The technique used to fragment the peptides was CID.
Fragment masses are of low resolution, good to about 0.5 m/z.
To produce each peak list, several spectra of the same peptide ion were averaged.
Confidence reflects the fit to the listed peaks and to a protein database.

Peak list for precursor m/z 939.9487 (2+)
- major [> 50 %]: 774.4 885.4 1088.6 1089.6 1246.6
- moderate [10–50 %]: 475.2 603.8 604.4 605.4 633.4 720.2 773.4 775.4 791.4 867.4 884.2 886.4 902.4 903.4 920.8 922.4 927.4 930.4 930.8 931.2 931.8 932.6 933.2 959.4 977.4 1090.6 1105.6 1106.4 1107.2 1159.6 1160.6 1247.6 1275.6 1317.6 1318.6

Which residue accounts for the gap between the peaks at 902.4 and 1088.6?
The gap is 186.2, which matches tryptophan (W), residue mass 186.1.

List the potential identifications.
{"M[Oxidation]VSDIASAWQGLEQAEK": 0.99}

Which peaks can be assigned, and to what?
y(4) = 475.2; y(5) = 604.4; b(6) = 633.4; b(7) = 720.2; b(8)-H2O or y(14) 2+ = 773.4; y(7) = 774.4; y(7) M+1 = 775.4; b(8) = 791.4; y(8) = 902.4; parent-H2O 2+ = 930.8; b(9)-H2O = 959.4; b(9) = 977.4; y(9) = 1088.6; y(9) M+1 = 1089.6; b(10) = 1105.6; y(10) = 1159.6; y(10) M+1 = 1160.6; y(11) = 1246.6; y(11) M+1 = 1247.6; b(12) = 1275.6; y(12) = 1317.6; y(12) M+1 = 1318.6

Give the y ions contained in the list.
y4, y5, y7, y8, y9, y10, y11 and y12.